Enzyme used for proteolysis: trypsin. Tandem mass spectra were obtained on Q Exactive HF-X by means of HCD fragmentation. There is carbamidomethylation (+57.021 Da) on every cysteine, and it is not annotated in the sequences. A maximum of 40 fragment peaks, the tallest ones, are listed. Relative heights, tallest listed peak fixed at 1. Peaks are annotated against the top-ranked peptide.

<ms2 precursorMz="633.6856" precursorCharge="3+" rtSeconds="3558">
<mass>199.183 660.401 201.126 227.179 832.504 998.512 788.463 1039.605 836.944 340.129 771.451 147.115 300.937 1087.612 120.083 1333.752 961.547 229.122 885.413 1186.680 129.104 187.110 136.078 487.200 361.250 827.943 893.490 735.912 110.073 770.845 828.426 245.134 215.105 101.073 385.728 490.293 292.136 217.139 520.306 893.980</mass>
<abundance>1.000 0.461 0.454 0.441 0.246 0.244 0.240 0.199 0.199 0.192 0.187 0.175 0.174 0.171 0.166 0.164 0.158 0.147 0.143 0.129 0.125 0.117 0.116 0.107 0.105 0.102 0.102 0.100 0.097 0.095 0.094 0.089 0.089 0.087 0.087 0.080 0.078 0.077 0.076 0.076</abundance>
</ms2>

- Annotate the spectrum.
  147.115: y1 +K, 361.250: y3 +TL, 490.293: y4 +E, 660.401: y6 +GL, 788.463: y7 +Q, 1087.612: y10 +DAL, 1186.680: y11 +V, 1333.752: y12 +F, 735.912: y13^2 +H, 836.944: y15^2 +SN(deam), 893.490: y16^2 +L, 227.179: b2 +IL, 998.512: b9, 129.104: y1-H2O, 385.728: y7-H2O^2, 827.943: y15-H2O^2, 828.426: y15-NH3^2, 199.183: a2, 187.110: int. VD-CO, 201.126: int. LS, 215.105: int. VD, 340.129: int. SN(deam)H, 487.200: int. SN(deam)HF, 101.073: Q immonium, 110.073: H immonium, 120.083: F immonium

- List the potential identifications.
  * ILSN(deam)HFVDALQGLETLK - 0.95

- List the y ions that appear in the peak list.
  y1, y3, y4, y6, y7, y10, y11, y12, y13, y15 and y16.

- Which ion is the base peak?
  The peak at m/z 199.183 belongs to a2, i.e. the first 2 residues (IL), charge 1+, minus CO.

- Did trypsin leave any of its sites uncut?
  Missed cleavages: none.

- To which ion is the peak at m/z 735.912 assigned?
  That's y13^2 at m/z 735.912, in other words the last 13 residues (HFVDALQGLETLK), charge 2+.